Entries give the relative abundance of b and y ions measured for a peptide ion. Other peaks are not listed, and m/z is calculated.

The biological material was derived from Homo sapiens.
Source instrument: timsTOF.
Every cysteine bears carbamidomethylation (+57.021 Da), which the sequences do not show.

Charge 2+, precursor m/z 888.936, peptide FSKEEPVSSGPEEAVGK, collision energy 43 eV
363.203	999	b3
374.240	620	y4
492.245	662	b4
621.288	778	b5
718.341	568	b6
729.378	515	y7
786.399	704	y8
817.409	368	b7
873.431	105	y9
904.441	715	b8
960.463	463	y10
1048.495	683	b10
1059.532	505	y11
1156.584	725	y12
1285.627	337	y13

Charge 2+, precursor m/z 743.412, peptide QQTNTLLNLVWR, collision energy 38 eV
257.124	400	b2
361.198	679	y2
460.267	629	y3
573.263	929	b5
573.351	709	y4
687.394	999	y5
800.478	709	y6
913.562	90	y7
1014.609	280	y8
1128.652	549	y9
1229.700	430	y10

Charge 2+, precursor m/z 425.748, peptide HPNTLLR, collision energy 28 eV
235.119	155	b2
288.203	307	y2
349.162	239	b3
401.287	304	y3
502.335	201	y4
616.378	383	y5
713.430	999	y6

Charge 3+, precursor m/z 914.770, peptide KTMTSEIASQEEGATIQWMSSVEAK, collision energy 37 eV
446.261	634	y4
533.293	721	y5
589.797	756	y10(2+)
620.325	999	y6
640.321	782	y11(2+)
668.308	973	b12(2+)
675.840	721	y12(2+)
678.313	443	b6
696.819	808	b13(2+)
704.350	460	y13(2+)
732.338	669	b14(2+)
751.365	556	y7
768.872	434	y14(2+)
782.862	408	b15(2+)
791.397	391	b7
862.434	382	b8
897.422	426	y16(2+)
937.445	678	y8
940.938	912	y17(2+)
949.466	513	b9
996.473	434	b18(2+)
1061.993	764	b19(2+)
1065.503	530	y9
1077.525	591	b10
1178.587	652	y10
1279.635	261	y11
1407.694	704	y13

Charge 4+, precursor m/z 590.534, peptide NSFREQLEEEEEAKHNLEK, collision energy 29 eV
384.722	999	y6(2+)
420.240	518	y7(2+)
438.222	733	b7(2+)
503.282	577	y4
549.283	577	y9(2+)
567.265	829	b9(2+)
613.804	784	y10(2+)
634.294	651	b5
640.341	474	y5
678.326	466	y11(2+)
696.307	621	b11(2+)
742.847	799	y12(2+)
762.353	289	b6
768.436	407	y6
799.389	459	y13(2+)
839.473	488	y7
928.924	910	b15(2+)
968.516	296	y8
1004.480	474	b8

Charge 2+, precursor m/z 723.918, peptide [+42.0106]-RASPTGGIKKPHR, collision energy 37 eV
409.231	923	y3
537.326	735	y4
892.548	452	y8
910.510	434	b9
993.595	999	y9
1038.605	245	b10
1135.658	94	b11
1177.680	519	y11
1248.717	537	y12
1272.717	358	b12

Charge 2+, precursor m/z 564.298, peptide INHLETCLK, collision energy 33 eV
228.134	456	b2
365.193	448	b3
478.277	260	b4
521.275	645	y4
650.318	999	y5
708.367	370	b6
763.402	739	y6
868.398	480	b7
900.461	393	y7
1014.504	944	y8

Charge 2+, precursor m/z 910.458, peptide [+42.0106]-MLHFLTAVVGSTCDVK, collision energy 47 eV
246.181	401	y2
424.201	661	b3
571.270	983	b4
622.286	543	y5
684.354	511	b5
709.319	425	y6
766.340	330	y7
856.439	771	b7
865.408	228	y8
955.507	999	b8
964.477	480	y9
1035.514	393	y10
1054.575	417	b9
1136.562	684	y11
1249.646	322	y12
1396.714	433	y13

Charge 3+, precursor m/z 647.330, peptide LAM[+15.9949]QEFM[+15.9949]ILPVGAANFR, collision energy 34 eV
322.187	309	y2
416.227	999	y8(2+)
460.222	309	b4
507.267	441	y4
578.305	610	y5
589.265	309	b5
635.326	433	y6
676.363	88	y12(2+)
734.394	88	y7
736.333	81	b6
831.447	551	y8
883.369	654	b7
944.531	287	y9
996.453	162	b8
1109.537	514	b9

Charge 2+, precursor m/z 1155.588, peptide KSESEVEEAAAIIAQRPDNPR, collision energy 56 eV
386.215	999	y3
561.251	436	b5
598.294	490	y5
754.395	681	y6
918.405	599	b8

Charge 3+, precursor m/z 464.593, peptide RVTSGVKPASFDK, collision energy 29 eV
262.140	340	y2
409.208	544	y3
413.251	979	b8(2+)
492.285	822	b10(2+)
496.240	374	y4
501.278	816	b5
567.277	421	y5
600.346	380	b6
623.333	591	b12(2+)
664.330	999	y6
728.441	992	b7
792.425	258	y7
1136.595	326	y11

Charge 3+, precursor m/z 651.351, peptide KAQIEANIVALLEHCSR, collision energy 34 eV
422.182	393	y3
441.282	412	b4
457.729	644	y7(2+)
484.282	554	b9(2+)
493.248	554	y8(2+)
519.801	586	b10(2+)
559.241	909	y4
576.343	999	b11(2+)
641.362	477	b6
656.346	438	y11(2+)
688.283	838	y5
755.405	677	b7
801.367	432	y6
868.489	780	b8
912.475	297	y16(2+)
914.451	303	y7
967.557	503	b9
985.488	567	y8
1038.594	155	b10
1084.557	122	y9
1151.678	354	b11
1197.641	329	y10
1311.684	161	y11

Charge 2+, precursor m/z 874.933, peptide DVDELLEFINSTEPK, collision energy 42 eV
459.172	755	b4
561.288	527	y5
572.256	401	b5
675.331	378	y6
685.340	260	b6
788.415	409	y7
814.383	669	b7
935.483	472	y8
961.451	566	b8
1064.526	999	y9
1074.535	338	b9
1177.610	653	y10